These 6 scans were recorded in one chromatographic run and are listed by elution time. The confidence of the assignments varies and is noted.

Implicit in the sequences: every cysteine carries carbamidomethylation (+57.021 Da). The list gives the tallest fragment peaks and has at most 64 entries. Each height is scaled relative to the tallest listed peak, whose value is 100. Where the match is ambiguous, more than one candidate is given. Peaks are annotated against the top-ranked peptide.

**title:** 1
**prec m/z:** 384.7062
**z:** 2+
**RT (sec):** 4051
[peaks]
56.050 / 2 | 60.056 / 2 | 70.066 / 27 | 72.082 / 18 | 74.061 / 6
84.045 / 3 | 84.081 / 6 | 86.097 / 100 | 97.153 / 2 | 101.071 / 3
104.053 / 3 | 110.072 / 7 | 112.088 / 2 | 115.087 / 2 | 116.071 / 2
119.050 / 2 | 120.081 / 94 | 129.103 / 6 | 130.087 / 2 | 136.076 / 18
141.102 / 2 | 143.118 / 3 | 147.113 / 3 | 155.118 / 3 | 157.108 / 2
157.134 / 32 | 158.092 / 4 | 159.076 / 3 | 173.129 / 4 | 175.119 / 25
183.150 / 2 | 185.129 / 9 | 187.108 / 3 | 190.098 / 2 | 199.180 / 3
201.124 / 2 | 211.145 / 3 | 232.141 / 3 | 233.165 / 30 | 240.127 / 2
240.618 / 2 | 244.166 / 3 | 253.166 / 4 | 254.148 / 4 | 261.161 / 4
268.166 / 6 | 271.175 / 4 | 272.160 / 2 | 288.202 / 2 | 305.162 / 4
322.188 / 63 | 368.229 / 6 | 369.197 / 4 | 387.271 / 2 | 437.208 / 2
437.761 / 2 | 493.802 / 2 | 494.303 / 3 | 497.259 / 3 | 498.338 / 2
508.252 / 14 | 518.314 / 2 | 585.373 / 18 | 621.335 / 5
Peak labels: 74.061: a1; 84.045: Q-NH3 immonium; 86.097: L/I immonium; 101.071: Q immonium; 110.072: H immonium; 112.088: R-NH3 immonium; 157.108: y1-H2O; 158.092: y1-NH3; 159.076: b2; 175.119: y1; 232.141: y2; 240.618: y4-NH3²⁺; 244.166: a3; 254.148: b3-H2O; 272.160: b3; 369.197: y3; 497.259: y4
Putative peptide: TGLQHGR
Reliability: low
Alternatives: none close

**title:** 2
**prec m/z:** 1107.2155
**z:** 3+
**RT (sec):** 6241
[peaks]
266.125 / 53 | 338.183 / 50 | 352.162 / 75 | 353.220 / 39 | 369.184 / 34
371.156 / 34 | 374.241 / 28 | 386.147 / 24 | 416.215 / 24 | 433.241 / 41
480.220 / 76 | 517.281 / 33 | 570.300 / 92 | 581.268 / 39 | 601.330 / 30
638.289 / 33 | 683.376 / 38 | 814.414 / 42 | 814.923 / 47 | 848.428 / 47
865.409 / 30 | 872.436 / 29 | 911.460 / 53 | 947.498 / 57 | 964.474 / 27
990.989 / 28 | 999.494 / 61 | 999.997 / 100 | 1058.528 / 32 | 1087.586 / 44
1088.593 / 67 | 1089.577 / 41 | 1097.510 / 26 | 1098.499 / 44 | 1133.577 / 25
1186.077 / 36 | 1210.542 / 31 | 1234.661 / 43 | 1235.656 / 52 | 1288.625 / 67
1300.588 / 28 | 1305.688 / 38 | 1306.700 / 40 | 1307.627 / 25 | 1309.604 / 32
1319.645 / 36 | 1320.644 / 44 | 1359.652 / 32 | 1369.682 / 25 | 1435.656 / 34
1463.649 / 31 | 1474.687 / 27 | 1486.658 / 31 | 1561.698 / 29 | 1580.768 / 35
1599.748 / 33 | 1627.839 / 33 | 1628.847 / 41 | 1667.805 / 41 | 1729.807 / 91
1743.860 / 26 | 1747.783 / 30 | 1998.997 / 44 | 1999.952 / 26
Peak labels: 601.330: y5; 964.474: y8; 1087.586: b10-H2O; 1088.593: b10-H2O+i; 1098.499: y19-H2O²⁺; 1210.542: y10; 1234.661: b11-H2O; 1235.656: b11-H2O+i; 1309.604: y11; 1359.652: b24²⁺; 1580.768: y14; 1667.805: y15
Putative peptide: EAEFTKSIAKFFDHSGTLVMDAYEPEISR via the M+1 peak
Reliability: low
Alternatives: none close

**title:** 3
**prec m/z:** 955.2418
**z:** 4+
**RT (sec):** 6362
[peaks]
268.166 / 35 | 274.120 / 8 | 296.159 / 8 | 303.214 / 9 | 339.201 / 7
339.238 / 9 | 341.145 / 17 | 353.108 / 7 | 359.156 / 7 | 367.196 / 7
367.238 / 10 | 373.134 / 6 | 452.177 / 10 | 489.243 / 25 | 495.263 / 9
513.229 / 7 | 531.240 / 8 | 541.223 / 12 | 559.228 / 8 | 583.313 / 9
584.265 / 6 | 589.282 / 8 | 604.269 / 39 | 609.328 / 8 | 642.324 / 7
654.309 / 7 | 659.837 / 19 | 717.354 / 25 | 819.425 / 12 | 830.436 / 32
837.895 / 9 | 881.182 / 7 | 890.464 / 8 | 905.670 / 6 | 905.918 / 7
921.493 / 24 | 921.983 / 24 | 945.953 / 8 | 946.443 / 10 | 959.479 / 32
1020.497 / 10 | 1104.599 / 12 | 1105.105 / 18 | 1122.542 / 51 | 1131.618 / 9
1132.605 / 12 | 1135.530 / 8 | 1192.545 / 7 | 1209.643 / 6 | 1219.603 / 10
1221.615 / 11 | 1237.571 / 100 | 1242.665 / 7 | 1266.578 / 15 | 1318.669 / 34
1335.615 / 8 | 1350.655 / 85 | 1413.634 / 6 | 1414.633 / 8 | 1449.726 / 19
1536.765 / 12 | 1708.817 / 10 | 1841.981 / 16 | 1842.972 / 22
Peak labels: 584.265: b11²⁺; 921.493: y17²⁺; 1104.599: y21²⁺; 1105.105: y21²⁺+i; 1131.618: y10; 1335.615: b13-H2O; 1841.981: y17; 1842.972: y17+i
Putative peptide: IN[Deamidated]NAHTIGCNAVSWAPAVVPGSLIDQPSGQKPNYIK
Reliability: very low
Alternatives: INNAHTIGCN[Deamidated]AVSWAPAVVPGSLIDQPSGQKPNYIK - very low; INN[Deamidated]AHTIGCNAVSWAPAVVPGSLIDQPSGQKPNYIK - very low

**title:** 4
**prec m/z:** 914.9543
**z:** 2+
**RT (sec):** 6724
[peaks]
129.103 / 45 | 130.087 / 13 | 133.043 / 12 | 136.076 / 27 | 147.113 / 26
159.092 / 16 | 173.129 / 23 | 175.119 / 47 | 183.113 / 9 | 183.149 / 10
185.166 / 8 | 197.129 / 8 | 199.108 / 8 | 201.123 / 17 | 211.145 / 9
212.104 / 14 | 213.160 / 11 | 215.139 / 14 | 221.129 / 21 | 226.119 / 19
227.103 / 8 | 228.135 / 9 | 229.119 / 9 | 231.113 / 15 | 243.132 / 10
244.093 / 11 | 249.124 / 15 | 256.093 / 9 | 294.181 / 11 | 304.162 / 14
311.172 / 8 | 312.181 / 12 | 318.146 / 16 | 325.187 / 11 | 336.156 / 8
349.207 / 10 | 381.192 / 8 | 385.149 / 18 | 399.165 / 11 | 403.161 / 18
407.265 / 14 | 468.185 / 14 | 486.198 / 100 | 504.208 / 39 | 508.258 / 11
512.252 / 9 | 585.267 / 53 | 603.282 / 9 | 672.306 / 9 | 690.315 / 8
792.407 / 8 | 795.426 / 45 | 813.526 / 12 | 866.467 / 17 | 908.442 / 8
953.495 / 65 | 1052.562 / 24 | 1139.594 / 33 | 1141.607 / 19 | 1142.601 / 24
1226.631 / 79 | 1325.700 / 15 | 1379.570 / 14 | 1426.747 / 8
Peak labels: 159.092: W immonium; 173.129: internal TV-CO; 175.119: y1; 183.113: internal TV-H2O; 201.123: internal TV; 221.129: internal FT-CO; 231.113: internal FT-H2O; 249.124: internal FT; 256.093: b3; 312.181: y2; 318.146: internal SFT-H2O; 336.156: internal SFT; 385.149: b4-H2O; 403.161: b4; 486.198: b5-H2O; 504.208: b5; 585.267: b6-H2O; 603.282: b6; 672.306: b7-H2O; 690.315: b7; 795.426: y6; 866.467: y7; 953.495: y8; 1052.562: y9; 1139.594: y10; 1226.631: y11; 1325.700: y12; 1426.747: y13
Putative peptide: AN[Ammonia-loss]SFTVSSVSAPSWLHR
Reliability: medium
Alternatives: none close

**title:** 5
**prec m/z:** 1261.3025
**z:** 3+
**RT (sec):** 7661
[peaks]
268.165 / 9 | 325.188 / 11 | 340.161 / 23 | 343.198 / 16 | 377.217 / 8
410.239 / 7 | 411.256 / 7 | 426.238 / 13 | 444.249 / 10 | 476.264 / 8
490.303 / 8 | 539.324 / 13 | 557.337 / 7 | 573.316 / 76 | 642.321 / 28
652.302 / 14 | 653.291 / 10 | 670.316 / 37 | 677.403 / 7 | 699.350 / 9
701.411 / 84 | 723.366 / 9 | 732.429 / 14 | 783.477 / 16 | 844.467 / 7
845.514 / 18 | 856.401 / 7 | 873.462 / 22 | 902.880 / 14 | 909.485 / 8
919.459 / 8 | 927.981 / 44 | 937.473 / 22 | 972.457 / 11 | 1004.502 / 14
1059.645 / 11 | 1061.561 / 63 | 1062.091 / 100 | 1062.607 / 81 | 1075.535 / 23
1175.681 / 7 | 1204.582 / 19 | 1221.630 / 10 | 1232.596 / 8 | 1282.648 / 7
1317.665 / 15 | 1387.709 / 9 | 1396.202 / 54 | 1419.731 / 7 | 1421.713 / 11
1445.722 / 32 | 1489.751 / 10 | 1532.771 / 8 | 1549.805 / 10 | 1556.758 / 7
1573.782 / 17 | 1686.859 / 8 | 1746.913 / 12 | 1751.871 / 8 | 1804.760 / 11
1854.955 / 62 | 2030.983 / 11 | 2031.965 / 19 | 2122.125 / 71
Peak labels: 268.165: internal PGL; 325.188: b3-H2O; 340.161: internal PGGQ; 343.198: b3; 410.239: internal PALQ; 426.238: b4-H2O; 444.249: b4; 476.264: y4; 539.324: b5-H2O; 557.337: b5; 573.316: y5; 699.350: b6-H2O; 701.411: y6; 723.366: y14²⁺; 873.462: y8; 927.981: y18²⁺; 972.457: b8-H2O; 1004.502: y9; 1061.561: y21²⁺; 1075.535: y10; 1204.582: y11; 1317.665: y12; 1387.709: y29-NH3²⁺; 1445.722: y14; 1532.771: y31²⁺; 1556.758: y15-NH3; 1573.782: y15; 1686.859: y16; 1854.955: y18; 2122.125: y21
Putative peptide: TLQTLCSWPGGQSSGVPGLPALQGALEAMGDKPPGFR via the M+1 peak
Reliability: high
Alternatives: none close
Source protein: Ufm1-specific protease 1 (Ufsp1, Q9CZP0) | Location: 57-93 | Stretches of unproven order: T1-Q3, S7-V16, P17-L19, P20-A21, G24-A25, G30-D31, P34-R37

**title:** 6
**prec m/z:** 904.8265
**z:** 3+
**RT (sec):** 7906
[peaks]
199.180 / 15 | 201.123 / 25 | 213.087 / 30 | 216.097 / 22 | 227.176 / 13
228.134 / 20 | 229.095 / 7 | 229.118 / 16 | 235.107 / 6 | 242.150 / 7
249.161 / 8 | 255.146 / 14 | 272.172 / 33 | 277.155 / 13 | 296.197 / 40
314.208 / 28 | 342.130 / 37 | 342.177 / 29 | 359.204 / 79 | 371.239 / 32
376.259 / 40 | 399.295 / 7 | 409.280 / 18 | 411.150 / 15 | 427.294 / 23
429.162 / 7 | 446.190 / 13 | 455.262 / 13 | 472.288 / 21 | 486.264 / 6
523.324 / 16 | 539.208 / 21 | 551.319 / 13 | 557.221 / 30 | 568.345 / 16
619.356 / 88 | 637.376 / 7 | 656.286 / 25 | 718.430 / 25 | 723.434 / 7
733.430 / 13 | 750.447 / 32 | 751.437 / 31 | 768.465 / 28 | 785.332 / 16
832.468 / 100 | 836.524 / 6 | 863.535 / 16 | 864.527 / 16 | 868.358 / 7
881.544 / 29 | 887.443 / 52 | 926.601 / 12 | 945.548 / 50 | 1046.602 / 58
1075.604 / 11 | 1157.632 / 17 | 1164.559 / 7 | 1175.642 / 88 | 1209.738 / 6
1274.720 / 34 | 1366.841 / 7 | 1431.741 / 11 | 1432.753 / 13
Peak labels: 199.180: internal IL-CO; 201.123: b2; 213.087: internal PD; 216.097: internal SQ; 227.176: internal IL; 228.134: y4-NH3²⁺; 229.095: internal NN; 229.118: internal VE; 255.146: y2-NH3; 272.172: y2; 296.197: b3-H2O; 314.208: b3; 342.130: internal PDE; 342.177: y3-NH3; 359.204: y3; 399.295: a4; 409.280: b4-H2O; 427.294: b4; 429.162: internal PDES; 455.262: y4-NH3; 472.288: y4; 557.221: internal PDESQ; 619.356: y5; 656.286: internal PDESQV; 718.430: y6; 750.447: b7-H2O; 751.437: b7-NH3; 768.465: b7; 832.468: y7; 863.535: b8-H2O; 864.527: b8-NH3; 881.544: b8; 945.548: y8; 1046.602: y9; 1157.632: y10-H2O; 1175.642: y10; 1274.720: y11
Putative peptide: LSILLNNIPDESQVETLNVFLSPR via the M+1 peak
Reliability: high
Alternatives: none close
Source protein: Pleckstrin homology domain-containing family S member 1 (Plekhs1, Q8BW88) | Location: 331-354 | Stretches of unproven order: L1-S2, L5-N7, P9-Q13, P23-R24

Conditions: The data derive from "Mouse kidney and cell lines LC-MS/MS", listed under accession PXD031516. Species of origin: Mus musculus. Experimental condition: genotype: wild type. Digestion of the proteins employed trypsin. How were the ions fragmented? By HCD.